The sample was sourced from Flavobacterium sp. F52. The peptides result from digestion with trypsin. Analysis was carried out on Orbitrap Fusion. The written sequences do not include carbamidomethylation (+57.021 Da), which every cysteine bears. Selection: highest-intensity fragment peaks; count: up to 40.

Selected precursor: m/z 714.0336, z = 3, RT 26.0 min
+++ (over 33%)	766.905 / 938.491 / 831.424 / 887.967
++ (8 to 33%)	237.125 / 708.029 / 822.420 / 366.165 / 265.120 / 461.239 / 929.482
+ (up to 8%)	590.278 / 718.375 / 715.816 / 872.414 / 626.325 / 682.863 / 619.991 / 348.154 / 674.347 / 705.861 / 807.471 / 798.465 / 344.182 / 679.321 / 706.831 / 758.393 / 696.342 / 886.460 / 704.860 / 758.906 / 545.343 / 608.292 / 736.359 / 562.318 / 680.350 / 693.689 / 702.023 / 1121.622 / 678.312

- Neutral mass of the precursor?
  From (m/z − 1.00728) × 3 we get 2139.079 Da.

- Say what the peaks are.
  y4 545.343 | y6 +YV 807.471 | y9 +GEK 1121.622 | y11++ +QD 682.863 | y12++ +A 718.375 | y13++ +P 766.905 | y14++ +E 831.424 | y15++ +I 887.967 | y16++ +T 938.491 | y17+++ +Y 680.350 | b2 +TY 265.120 | b3 +T 366.165 | b5 +IE 608.292 | y11-NH3++ 674.347 | y13-NH3++ 758.393 | y14-H2O++ 822.420 | y16-H2O++ 929.482 | b3-H2O 348.154 | b4-H2O 461.239 | b5-H2O 590.278 | a2 237.125 | precursor-H2O+++ 708.029 | internal TIE 344.182

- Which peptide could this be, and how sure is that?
  TYTIEPAQDGEKYVELKR
Reliability: 0.99